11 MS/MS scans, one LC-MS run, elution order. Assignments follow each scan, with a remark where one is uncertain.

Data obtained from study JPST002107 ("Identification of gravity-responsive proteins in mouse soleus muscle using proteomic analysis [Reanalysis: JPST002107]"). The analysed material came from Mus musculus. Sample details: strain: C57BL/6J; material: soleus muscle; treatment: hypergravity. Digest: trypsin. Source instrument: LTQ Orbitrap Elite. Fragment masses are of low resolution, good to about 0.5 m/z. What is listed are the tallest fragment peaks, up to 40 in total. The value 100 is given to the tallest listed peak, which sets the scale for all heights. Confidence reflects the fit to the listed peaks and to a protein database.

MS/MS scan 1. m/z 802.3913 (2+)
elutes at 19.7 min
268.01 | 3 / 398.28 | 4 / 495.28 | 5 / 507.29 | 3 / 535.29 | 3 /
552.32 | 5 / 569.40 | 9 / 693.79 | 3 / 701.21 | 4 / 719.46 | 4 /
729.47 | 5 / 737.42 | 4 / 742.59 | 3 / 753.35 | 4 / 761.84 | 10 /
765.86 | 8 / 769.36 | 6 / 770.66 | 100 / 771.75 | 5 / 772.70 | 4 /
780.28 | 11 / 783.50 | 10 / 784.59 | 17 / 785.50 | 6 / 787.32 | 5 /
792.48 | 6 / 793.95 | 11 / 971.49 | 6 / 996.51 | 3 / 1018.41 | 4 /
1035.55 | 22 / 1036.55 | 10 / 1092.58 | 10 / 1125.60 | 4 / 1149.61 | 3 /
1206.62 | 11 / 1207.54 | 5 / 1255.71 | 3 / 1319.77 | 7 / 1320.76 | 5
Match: unidentified
Precursor neutral mass: 1602.768 Da

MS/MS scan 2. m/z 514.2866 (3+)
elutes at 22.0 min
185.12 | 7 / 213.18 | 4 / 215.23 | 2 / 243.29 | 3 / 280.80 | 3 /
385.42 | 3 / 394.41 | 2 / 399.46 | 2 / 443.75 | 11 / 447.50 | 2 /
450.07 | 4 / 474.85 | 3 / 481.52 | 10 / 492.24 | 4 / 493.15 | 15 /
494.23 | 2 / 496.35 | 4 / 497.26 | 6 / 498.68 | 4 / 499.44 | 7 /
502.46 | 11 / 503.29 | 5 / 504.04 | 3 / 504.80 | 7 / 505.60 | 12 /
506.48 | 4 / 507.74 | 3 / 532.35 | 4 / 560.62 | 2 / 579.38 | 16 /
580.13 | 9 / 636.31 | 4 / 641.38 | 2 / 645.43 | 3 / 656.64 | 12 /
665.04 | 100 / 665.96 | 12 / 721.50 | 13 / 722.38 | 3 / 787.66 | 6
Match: VLGNPKNEELK(cam)SR
Confidence in the match: 45%
Could also be: VLGNPK(cam)NEELKSR 15%; VLGNPKNEE(cam)LKSR 5%; VLGNPKNE(cam)ELKSR 5%
Precursor neutral mass: 1539.838 Da
Explained peaks (top candidate): y11(2+) at 665.04, y9(2+) at 579.38, y12(2+) at 721.50, y11(3+) at 443.75, y12(3+) or b5 at 481.52, a2 at 185.12, b2 at 213.18, y10(2+) at 636.31

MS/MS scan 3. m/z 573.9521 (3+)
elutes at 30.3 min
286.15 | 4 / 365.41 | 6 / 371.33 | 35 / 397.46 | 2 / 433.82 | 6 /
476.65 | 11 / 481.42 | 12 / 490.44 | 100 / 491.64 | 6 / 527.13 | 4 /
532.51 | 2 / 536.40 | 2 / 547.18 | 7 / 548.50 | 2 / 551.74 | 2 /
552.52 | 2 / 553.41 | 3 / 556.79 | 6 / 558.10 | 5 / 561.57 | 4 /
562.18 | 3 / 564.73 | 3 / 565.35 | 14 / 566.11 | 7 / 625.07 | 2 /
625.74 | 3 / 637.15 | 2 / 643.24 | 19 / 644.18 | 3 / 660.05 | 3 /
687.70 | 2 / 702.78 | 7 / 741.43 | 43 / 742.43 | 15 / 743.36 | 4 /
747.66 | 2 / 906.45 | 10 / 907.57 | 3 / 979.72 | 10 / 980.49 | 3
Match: GARGEPGPSGLP(ox)GPP(ox)GER
Confidence in the match: 35%
Could also be: none
Precursor neutral mass: 1718.834 Da
Explained peaks: b11(2+) at 490.44, y7 at 741.43, y7(2+) at 371.33, y7 isotope at 742.43, b11-H2O(2+) at 481.42, b11 at 979.72, b10(2+) at 433.82, y11(2+) at 548.50

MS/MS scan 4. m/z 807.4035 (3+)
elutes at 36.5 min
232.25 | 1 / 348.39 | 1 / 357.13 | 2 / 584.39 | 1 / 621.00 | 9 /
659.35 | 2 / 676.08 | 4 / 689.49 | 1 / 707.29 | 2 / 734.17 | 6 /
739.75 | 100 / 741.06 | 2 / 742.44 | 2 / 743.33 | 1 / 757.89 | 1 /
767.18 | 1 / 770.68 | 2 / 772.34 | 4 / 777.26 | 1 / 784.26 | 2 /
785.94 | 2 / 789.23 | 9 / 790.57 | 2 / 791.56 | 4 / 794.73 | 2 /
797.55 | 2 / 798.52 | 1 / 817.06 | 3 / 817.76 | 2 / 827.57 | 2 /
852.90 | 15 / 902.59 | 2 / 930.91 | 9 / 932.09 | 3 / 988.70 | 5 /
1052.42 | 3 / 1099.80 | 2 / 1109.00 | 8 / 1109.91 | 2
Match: GFP(ox)GADGVAGPKGPSGERGAP(ox)GPAGPK
Confidence in the match: 35%
Could also be: none
Precursor neutral mass: 2419.189 Da
Explained peaks: y16(2+) or y25(3+) at 739.75, y19(2+) at 852.90, y21(2+) at 930.91, y21(3+) at 621.00, y25(2+) at 1109.00, y18(2+) at 817.06, b4-H2O at 357.13

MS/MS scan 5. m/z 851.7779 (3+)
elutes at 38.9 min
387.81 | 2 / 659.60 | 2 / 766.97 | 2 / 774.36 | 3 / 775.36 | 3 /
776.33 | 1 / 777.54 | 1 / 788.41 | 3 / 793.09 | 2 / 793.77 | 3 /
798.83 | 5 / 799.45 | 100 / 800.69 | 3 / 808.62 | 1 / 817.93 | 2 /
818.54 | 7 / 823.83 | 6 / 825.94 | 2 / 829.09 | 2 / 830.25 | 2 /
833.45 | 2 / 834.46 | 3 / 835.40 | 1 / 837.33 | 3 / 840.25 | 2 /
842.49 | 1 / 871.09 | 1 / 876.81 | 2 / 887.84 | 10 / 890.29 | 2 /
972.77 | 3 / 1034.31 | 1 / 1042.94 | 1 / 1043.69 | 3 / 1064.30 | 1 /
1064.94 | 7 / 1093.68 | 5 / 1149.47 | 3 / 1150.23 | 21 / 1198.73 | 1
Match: unknown
Precursor neutral mass: 2552.312 Da

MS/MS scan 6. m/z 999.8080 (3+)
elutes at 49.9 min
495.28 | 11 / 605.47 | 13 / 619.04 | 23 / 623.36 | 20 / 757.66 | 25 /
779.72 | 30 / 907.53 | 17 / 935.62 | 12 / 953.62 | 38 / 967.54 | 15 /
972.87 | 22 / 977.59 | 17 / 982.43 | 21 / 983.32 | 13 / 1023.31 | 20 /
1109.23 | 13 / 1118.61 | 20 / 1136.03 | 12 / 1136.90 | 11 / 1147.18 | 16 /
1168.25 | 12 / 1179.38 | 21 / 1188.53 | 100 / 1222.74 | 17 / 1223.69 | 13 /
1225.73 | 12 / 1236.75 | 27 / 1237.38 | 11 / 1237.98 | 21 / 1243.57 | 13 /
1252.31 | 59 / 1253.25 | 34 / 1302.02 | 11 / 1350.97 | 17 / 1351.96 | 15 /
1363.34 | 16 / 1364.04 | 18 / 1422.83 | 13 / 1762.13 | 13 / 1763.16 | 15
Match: GPP(ox)GAVGAP(ox)GPQGFQGPAGEPGEP(ox)GQTGPAGPR
Confidence in the match: 30%
Could also be: none
Precursor neutral mass: 2996.402 Da
Explained peaks: y25(2+) at 1188.53, y27(2+) at 1252.31, y10 at 953.62, b18-H2O(2+) at 779.72, y13 at 1236.75, y13(2+) at 619.04, y25-H2O(2+) at 1179.38, b8 at 623.36, b23(2+) at 1023.31, b31(2+) at 1364.04, b14 at 1222.74, y15 at 1422.83, b8-H2O at 605.47, y10-H2O at 935.62, y28(2+) at 1302.02, b6 at 495.28

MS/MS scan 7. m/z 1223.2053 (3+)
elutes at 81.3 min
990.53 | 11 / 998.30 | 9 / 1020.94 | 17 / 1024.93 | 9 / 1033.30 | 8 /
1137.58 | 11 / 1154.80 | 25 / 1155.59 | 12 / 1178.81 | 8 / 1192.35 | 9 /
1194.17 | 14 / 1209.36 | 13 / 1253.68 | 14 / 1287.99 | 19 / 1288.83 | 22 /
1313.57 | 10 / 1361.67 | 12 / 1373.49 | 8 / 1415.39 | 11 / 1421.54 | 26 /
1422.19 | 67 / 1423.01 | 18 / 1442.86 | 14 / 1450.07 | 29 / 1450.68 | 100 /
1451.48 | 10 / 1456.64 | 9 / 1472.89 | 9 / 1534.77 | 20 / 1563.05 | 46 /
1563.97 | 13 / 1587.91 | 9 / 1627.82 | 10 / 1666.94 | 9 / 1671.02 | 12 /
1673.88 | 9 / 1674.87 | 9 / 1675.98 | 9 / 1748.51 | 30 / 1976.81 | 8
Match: no confident match
Precursor neutral mass: 3666.594 Da

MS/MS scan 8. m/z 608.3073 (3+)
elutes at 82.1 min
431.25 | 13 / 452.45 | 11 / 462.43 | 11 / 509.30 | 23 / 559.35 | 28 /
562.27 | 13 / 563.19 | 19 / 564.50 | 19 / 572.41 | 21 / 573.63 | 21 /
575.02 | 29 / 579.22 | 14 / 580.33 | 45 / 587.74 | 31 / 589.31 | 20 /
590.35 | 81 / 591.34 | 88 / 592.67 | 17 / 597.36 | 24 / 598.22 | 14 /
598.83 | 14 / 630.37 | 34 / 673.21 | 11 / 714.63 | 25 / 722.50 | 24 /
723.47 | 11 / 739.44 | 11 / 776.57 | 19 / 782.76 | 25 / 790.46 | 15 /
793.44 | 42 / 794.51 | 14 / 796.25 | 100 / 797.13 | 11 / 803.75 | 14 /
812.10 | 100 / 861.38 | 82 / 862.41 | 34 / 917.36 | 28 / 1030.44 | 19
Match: SIDDLEDELYAQK(carb)LK
Confidence in the match: 90%
Could also be: none
Mods: carbamylation on K13 | Precursor neutral mass: 1821.900 Da
Explained peaks: y13(2+) at 812.10, y6 at 793.44, y5 at 630.37, b8 at 917.36, y4 at 559.35, b10(2+) at 597.36, b9 at 1030.44, y6 isotope at 794.51, y3 at 431.25, b6 at 673.21

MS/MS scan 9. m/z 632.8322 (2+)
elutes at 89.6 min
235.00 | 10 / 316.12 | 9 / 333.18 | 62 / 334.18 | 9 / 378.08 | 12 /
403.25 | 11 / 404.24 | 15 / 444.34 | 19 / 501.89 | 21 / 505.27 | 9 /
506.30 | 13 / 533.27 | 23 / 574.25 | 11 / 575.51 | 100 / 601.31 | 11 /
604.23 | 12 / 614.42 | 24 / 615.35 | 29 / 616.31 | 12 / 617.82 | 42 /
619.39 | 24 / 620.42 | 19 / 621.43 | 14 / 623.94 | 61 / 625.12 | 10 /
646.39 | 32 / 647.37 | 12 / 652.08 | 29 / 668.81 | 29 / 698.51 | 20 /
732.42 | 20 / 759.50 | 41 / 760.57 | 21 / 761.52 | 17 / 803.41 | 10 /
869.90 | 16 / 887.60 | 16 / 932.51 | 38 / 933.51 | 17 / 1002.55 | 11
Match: N(deam)FDKILAEWK
Confidence in the match: 99%
Could also be: none
Mods: deamidation on N1 | Precursor neutral mass: 1263.650 Da
Explained peaks: y9(2+) at 575.51, y2 at 333.18, p-H2O(2+) at 623.94, y6 at 759.50, b8 at 932.51, y5 at 646.39, b5 at 619.39, y4 at 533.27, y6 isotope at 760.57, y8(2+) at 501.89, b6 at 732.42, y7(2+) or y3-H2O at 444.34, b8 isotope at 933.51, y7 at 887.60, b4 at 506.30, y5 isotope at 647.37, b3 at 378.08, y8 at 1002.55, b5-H2O at 601.31, b7 at 803.41

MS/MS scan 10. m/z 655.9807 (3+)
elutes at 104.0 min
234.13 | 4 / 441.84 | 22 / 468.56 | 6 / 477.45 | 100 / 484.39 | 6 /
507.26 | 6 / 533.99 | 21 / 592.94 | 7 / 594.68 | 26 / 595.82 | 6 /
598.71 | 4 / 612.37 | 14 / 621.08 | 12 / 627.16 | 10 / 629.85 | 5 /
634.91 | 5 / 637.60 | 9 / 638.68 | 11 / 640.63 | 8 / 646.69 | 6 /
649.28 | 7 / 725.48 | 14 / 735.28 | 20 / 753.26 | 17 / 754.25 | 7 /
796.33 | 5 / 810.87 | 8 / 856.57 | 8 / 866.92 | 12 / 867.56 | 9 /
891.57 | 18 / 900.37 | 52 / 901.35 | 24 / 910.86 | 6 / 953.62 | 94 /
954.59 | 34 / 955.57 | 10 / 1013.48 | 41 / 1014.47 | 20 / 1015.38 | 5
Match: M(ox)MD(-h2o)FETFLPMLQHISK
Confidence in the match: 40%
Could also be: M(ox)MDFET(-h2o)FLPMLQHISK 20%; MM(ox)DFET(-h2o)FLPMLQHISK 15%; M(ox)MDFE(-h2o)TFLPMLQHISK 15%
Precursor neutral mass: 1964.920 Da
Explained peaks (top candidate): y8(2+) at 477.45, y8 at 953.62, b7 at 900.37, b8 at 1013.48, y8 isotope at 954.59, b7 isotope at 901.35, y9(2+) at 533.99, b8 isotope at 1014.47, b6-H2O at 735.28, b6 at 753.26, y6 at 725.48, y5 at 612.37, b14(2+) at 866.92, y7 at 856.57, b6 isotope at 754.25, b8(2+) at 507.26, y4 at 484.39, y2 at 234.13

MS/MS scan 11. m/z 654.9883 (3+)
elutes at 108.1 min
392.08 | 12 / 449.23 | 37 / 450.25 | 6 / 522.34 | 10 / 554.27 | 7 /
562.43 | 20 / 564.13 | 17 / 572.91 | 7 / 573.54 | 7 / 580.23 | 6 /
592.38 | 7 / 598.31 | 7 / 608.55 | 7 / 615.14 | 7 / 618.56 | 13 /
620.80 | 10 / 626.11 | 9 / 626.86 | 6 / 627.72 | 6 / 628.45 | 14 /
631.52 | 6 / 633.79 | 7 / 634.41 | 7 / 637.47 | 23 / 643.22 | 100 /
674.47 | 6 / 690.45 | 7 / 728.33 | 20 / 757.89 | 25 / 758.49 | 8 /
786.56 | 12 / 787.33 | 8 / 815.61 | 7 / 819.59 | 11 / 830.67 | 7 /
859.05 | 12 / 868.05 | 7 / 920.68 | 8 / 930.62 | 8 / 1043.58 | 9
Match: N(deam)LQEEISDLTEQLGSTGK
Confidence in the match: 80%
Could also be: NLQ(deam)EEISDLTEQLGSTGK 20%
Precursor neutral mass: 1961.943 Da
Explained peaks (top candidate): y5 at 449.23, b13(2+) at 757.89, b11(2+) at 637.47, y6 at 562.43, b6 at 728.33, b10-H2O(2+) at 564.13, b11-H2O(2+) at 628.45, y12(2+) at 618.56, y16-H2O(2+) at 859.05, b14(2+) at 786.56, y4 at 392.08, y8 at 819.59, b9(2+) at 522.34, b9 at 1043.58, b8 at 930.62, y9 at 920.68, y7 at 690.45, b5 at 615.14, b10(2+) at 572.91, b7 at 815.61, y16(2+) at 868.05, b5-NH3 at 598.31, y5 isotope at 450.25